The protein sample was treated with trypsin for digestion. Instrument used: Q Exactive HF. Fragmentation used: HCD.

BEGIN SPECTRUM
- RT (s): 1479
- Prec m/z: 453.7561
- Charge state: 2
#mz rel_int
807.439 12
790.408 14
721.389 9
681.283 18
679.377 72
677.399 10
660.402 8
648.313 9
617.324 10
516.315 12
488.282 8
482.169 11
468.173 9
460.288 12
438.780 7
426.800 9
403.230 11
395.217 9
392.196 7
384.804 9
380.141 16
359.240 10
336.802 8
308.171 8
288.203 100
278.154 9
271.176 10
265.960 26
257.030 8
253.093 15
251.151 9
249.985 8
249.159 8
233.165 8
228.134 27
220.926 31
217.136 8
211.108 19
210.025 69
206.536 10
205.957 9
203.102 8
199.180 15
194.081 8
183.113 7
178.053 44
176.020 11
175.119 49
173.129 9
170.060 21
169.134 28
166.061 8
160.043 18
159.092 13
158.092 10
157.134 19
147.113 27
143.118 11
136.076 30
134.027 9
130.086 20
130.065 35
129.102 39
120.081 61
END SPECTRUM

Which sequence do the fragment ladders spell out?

At charge 2+, a precursor m/z of 453.7561 gives a neutral mass of 905.498 Da.

The y ladder begins at 19.018 (water plus a proton) and is read from the C-terminus:
y1 175.119: +156.101 = R
y2 288.203: +113.084 = L/I
y3 403.230: +115.027 = D
y4 516.315: +113.085 = L/I
y5 679.377: +163.062 = Y
y6 807.439: +128.062 = Q
From the final y ion to the full peptide (MH+): 99.07 = V

The matching sequence is VQYIDLR, which has a calculated mass of 905.497 Da. The ladders do not distinguish L from I.

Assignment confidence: very high
Peaks accounted for: y2 288.20, y5 679.38, y1 175.12, Y immonium 136.08, b2 228.13, b2-NH3 211.11, y6-NH3 790.41, y4 516.32, y6 807.44, y3 403.23, y1-NH3 158.09, y2-NH3 271.18, y6-H2O 2+ 395.22